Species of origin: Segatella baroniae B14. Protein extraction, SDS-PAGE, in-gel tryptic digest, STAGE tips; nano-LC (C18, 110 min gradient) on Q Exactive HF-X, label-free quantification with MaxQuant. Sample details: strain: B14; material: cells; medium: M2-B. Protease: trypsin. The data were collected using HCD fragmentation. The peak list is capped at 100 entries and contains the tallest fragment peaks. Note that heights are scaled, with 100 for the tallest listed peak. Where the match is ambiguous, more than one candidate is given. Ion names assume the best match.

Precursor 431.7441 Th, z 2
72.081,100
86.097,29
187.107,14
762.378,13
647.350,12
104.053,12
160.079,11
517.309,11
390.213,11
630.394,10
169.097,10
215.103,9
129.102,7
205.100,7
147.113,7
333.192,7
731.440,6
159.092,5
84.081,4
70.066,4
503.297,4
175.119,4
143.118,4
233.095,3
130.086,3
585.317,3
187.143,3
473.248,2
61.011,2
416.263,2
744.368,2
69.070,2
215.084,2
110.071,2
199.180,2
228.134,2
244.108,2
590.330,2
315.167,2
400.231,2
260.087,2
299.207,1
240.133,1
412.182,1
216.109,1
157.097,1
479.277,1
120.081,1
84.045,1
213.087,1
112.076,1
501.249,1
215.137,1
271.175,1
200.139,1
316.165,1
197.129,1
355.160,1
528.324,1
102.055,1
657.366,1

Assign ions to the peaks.
y1 = 175.119; y3 = 416.263; y4 = 517.309; y5 = 630.394; y6 = 731.440; b2 = 233.095; y2-NH3 = 271.175; b2-H2O = 215.084; a2 = 205.100; imm(Q-NH3) = 84.045; imm(L/I) = 86.097; imm(M) = 104.053

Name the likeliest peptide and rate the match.
MTITQIR, 99%
Apparently also in the isolation window: VDGSLGWK, 2+, precursor 431.23. Ions: y1 = 147.113; b2 = 215.103; y2 = 333.192; y3 = 390.213; y4 = 503.297; y5 = 590.330; y6 = 647.350; y7 = 762.378